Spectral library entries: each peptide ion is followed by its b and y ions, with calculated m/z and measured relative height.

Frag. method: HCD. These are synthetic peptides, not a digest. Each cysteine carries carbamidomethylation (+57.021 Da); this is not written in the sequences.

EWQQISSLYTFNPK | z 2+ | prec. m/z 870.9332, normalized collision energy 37
<peaks>
(244.166,100%) y2
(358.208,37%) y3
(147.113,29%) y1
(1056.536,25%) y9
(316.129,18%) b2
(606.325,18%) y5
(769.388,16%) y6
(505.277,12%) y4
(444.188,11%) b3
(1169.620,10%) y10
(572.246,7%) b4
(969.504,7%) y8
(882.472,5%) y7
(1297.679,4%) y11
</peaks>

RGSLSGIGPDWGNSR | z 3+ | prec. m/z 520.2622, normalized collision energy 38
<peaks>
(558.299,100%) b6
(619.295,82%) y5
(433.215,55%) y4
(734.322,42%) y6
(728.405,24%) b8
(888.396,21%) y8
(175.119,17%) y1
(671.383,17%) b7
(831.374,17%) y7
(416.191,13%) y7^2
(940.485,9%) b10
(501.278,8%) b5
(262.151,6%) y2
(376.194,6%) y3
(414.246,5%) b4
(301.162,3%) b3
</peaks>

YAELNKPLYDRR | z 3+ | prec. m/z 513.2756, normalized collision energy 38
<peaks>
(687.878,100%) y11^2
(587.838,90%) y9^2
(652.359,87%) y10^2
(331.220,82%) y2
(175.119,80%) y1
(235.108,71%) b2
(410.227,71%) y6^2
(531.296,55%) y8^2
(474.275,36%) y7^2
(819.447,25%) y6
(166.114,23%) y2^2
(364.150,16%) b3
(446.247,4%) y3
(609.310,4%) y4
(722.394,4%) y5
(361.701,3%) y5^2
(305.159,2%) y4^2
(1061.585,2%) y8
(947.542,1%) y7
</peaks>

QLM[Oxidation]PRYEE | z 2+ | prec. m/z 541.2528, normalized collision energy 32
<peaks>
(693.320,100%) y5
(840.356,29%) y6
(148.060,10%) y1
(242.150,6%) b2
(389.185,6%) b3
(953.440,5%) y7
(347.164,4%) y5^2
(467.726,3%) b7^2
(596.267,3%) y4
(420.681,2%) y6^2
(277.103,1%) y2
</peaks>

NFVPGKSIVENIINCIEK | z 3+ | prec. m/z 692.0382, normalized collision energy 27
<peaks>
(857.464,100%) y15^2
(361.187,37%) b3
(262.119,30%) b2
(906.998,25%) y16^2
(776.397,18%) y6
(663.313,8%) y5
(1003.524,4%) y8
(1132.567,4%) y9
(889.481,3%) y7
(549.270,2%) y4
(808.937,2%) y14^2
(843.472,2%) b8
(1185.626,2%) b11
(1231.635,2%) y10
(147.113,1%) y1
(276.155,1%) y2
(593.317,1%) b11^2
(780.427,1%) y13^2
(942.541,1%) b9
(1431.751,1%) y12
</peaks>

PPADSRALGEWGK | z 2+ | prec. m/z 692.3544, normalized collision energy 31
<peaks>
(643.828,100%) y12^2
(1286.649,26%) y12
(1003.532,22%) y9
(994.495,19%) b10
(204.134,15%) y2
(381.177,15%) b4
(390.214,15%) y3
(502.270,11%) y9^2
(1189.596,11%) y11
(147.113,7%) y1
(497.751,7%) b10^2
(590.791,7%) b11^2
(619.302,7%) b12^2
(1180.575,7%) b11
(1237.596,7%) b12
(576.278,4%) y5
(595.302,4%) y11^2
</peaks>

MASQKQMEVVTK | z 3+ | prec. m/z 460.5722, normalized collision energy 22
<peaks>
(589.316,100%) y10^2
(624.834,97%) y11^2
(203.085,20%) b2
(446.297,8%) y4
(481.771,6%) y8^2
(575.340,6%) y5
(248.160,5%) y2
(706.380,5%) y6
(347.229,4%) y3
(545.800,4%) y9^2
(834.439,4%) y7
(147.113,3%) y1
(467.710,3%) b8^2
(674.329,3%) b6
(962.534,3%) y8
(337.668,1%) b6^2
(517.244,1%) b9^2
</peaks>